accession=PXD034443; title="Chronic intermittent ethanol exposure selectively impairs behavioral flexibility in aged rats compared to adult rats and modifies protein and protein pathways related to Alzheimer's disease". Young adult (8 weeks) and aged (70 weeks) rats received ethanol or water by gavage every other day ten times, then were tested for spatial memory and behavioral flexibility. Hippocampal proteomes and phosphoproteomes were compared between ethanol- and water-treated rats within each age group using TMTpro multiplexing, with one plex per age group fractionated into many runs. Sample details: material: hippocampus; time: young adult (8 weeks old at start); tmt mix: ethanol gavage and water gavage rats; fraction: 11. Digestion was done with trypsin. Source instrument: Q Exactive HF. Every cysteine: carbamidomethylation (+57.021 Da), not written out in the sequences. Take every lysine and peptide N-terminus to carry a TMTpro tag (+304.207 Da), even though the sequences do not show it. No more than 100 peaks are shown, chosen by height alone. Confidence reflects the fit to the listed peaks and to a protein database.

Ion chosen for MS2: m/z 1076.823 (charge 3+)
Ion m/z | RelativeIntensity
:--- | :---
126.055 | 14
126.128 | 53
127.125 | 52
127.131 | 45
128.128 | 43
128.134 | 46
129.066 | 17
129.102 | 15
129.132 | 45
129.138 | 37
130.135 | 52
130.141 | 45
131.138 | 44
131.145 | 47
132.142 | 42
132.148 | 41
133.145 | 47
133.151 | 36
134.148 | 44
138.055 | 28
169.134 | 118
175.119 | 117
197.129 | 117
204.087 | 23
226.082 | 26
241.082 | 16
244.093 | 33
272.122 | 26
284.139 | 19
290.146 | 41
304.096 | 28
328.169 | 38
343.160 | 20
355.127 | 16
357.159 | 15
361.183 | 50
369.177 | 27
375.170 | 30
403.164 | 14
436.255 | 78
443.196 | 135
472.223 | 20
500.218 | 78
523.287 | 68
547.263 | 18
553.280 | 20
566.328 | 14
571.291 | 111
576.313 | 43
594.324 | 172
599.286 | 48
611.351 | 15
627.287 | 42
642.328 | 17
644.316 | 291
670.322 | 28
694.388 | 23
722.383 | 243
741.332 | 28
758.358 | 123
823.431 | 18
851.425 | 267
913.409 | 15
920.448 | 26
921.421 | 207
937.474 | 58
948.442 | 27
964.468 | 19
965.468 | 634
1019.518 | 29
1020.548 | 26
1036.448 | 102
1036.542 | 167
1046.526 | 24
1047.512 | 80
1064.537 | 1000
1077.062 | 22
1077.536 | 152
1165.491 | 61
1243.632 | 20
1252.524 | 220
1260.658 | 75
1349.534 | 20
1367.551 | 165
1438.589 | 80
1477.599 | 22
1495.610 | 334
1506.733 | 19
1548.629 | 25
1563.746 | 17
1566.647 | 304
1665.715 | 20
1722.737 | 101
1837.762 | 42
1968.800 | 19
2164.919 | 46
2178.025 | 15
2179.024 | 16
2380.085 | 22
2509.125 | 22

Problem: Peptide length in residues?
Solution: The peptide is 27 residues long.

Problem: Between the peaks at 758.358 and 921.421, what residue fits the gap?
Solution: The match is tyrosine (Y): gap 163.063, residue mass 163.063.

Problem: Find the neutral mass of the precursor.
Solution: Multiplying (m/z − 1.00728) by 3 gives a neutral mass of 3227.447 Da.

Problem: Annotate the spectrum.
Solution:
175.12: y1 +R
290.15: y2 +D
361.18: y3 +A
547.26: y4 +W
644.32: y5 +P
758.36: y6 +N
921.42: y7 +Y
1036.45: y8 +D
1165.49: y9 +E
1252.52: y10 +S
1367.55: y11 +D
1438.59: y12 +A
1495.61: y13 +G
1566.65: y14 +A
1665.72: y15 +V
1722.74: y16 +G
1837.76: y17 +N(deam)
1968.80: y18 +M
2164.92: y20 +PV
436.26: b1 +M
523.29: b2 +S
594.32: b3 +A
722.38: b4 +Q
851.43: b5 +E
965.47: b6 +N
1064.54: b7 +V
1260.66: b9 +PV
1506.73: b11 +MN(deam)
1563.75: b12 +G
627.29: y5-NH3
741.33: y6-NH3
1349.53: y11-H2O
1477.60: y13-H2O
1548.63: y14-H2O
576.31: b3-H2O
948.44: b6-NH3
1046.53: b7-H2O
1047.51: b7-NH3
1243.63: b9-NH3
566.33: a3
694.39: a4
823.43: a5
937.47: a6
1036.54: a7
129.07: AG internal
169.13: VP-CO internal
197.13: VP internal
226.08: EN-H2O internal
244.09: EN internal
284.14: PW internal
304.10: MN(deam)G internal
328.17: PVM internal
343.16: ENV internal
403.16: VMN(deam)G internal
443.20: PVMN(deam) internal
500.22: PVMN(deam)G internal
599.29: PVMN(deam)GV internal
126.13: reporter
127.13: reporter
127.13: reporter
128.13: reporter
128.13: reporter
129.13: reporter
129.14: reporter
130.14: reporter
130.14: reporter
131.14: reporter
131.15: reporter
132.14: reporter
132.15: reporter
133.15: reporter
133.15: reporter
134.15: reporter

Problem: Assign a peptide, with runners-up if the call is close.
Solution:
1) MSAQENVPVMN(deam)GVAGADSEDYNPWADR (near certain)

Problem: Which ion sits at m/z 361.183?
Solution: The peak at m/z 361.183 is assigned to y3, which represents the last 3 residues (ADR), charge 1+.

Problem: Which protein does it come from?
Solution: BAR/IMD domain-containing adapter protein 2 (Baiap2, Q6GMN2), residues 291 to 317.